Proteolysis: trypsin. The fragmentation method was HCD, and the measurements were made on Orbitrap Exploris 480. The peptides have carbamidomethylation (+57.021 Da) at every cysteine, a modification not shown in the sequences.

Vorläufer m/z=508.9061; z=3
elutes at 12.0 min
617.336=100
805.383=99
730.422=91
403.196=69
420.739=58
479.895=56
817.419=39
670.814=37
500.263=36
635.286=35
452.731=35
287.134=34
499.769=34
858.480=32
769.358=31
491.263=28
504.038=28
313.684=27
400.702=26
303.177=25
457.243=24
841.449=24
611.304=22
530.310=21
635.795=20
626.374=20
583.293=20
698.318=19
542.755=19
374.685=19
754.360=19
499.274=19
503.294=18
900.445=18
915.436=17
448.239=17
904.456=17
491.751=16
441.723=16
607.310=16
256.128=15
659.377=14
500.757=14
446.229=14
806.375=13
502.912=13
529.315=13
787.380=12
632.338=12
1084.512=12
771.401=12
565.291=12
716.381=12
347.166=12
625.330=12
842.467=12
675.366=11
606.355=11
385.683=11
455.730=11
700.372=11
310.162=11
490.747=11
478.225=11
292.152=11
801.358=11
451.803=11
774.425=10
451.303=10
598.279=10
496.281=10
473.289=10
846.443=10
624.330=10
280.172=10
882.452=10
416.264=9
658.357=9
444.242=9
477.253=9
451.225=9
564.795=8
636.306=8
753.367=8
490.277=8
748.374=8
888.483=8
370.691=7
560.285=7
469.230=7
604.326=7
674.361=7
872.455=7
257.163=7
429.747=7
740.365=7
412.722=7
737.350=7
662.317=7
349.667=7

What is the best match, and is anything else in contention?
1. SPAGQSDIADHVDGR (confidence 99%)

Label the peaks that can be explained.
y3: 347.166
y4: 446.229
y5: 583.293
y5 2+: 292.152
y6: 698.318
y6 2+: 349.667
y7: 769.358
y8: 882.452
y8 2+: 441.723
y10: 1084.512
y10 2+: 542.755
y12 2+: 635.286
y13 2+: 670.814
y14 3+: 479.895
b3: 256.128
y5-H2O: 565.291
y11-NH3 2+: 598.279
prec-H2O 3+: 502.912